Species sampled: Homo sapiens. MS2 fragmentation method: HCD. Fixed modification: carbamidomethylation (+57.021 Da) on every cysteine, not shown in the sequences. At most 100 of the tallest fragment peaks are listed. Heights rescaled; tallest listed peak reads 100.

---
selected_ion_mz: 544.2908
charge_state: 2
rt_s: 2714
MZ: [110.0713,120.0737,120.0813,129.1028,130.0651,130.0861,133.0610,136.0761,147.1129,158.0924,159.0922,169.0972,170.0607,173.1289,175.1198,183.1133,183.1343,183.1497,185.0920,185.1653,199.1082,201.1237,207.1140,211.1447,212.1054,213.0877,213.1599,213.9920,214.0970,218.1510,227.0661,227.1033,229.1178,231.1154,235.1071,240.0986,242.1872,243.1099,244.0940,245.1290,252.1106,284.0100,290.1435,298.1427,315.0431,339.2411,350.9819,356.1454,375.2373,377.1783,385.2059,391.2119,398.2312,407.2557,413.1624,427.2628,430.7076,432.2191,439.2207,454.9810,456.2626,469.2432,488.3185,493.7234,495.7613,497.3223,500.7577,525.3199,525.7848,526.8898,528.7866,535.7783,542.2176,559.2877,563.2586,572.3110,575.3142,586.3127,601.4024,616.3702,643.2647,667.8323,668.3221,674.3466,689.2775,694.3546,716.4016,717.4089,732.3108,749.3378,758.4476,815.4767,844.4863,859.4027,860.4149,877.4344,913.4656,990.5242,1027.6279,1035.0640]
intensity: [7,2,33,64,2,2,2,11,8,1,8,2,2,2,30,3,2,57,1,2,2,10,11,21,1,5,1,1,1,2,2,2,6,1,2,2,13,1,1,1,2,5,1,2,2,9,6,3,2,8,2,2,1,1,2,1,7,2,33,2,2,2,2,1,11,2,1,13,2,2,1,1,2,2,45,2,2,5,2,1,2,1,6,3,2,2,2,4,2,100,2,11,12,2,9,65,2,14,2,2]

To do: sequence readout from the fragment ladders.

The precursor ion at m/z 544.2908 carries charge 2+, so its neutral mass is 1086.567 Da.

y ladder, starting at 19.018 for water plus a proton, read from the C-terminus:
y1 175.1198: +156.1020 = R
y2 290.1435: +115.0237 = D
y3 377.1783: +87.0348 = S
y4 563.2586: +186.0803 = W
y5 749.3378: +186.0792 = W
y6 877.4344: +128.0966 = K
y7 990.5242: +113.0898 = L/I
Subtracting the last y ion from MH+: 97.05 = P

b-ion series, N-terminus onward, starting at 1.007 (a proton):
b2 211.1447: +210.1374 = tentatively L/I + P, order unknown
b3 339.2411: +128.0964 = K
b4 525.3199: +186.0788 = W
b 913.4656: +388.1457 = an unresolved gap
Last b ion to MH+ minus water: 156.10 = R

The peptide PLKWWSDR is the match, with a theoretical mass of 1086.561 Da. The mass differences alone cannot distinguish L from I.

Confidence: 99%
Peak annotations:
158.0924: y1-NH3+
159.0922: immonium W
175.1198: y1+
183.1497: a2+
211.1447: b2+
242.1872: LK internal
290.1435: y2+
339.2411: b3+
377.1783: y3+
430.7076: y6-NH3++
439.2207: y6++
495.7613: y7++
497.3223: a4+
525.3199: b4+
535.7783: prec-NH3++
563.2586: y4+
732.3108: y5-NH3+
749.3378: y5+
860.4149: y6-NH3+
877.4344: y6+
913.4656: b7+
990.5242: y7+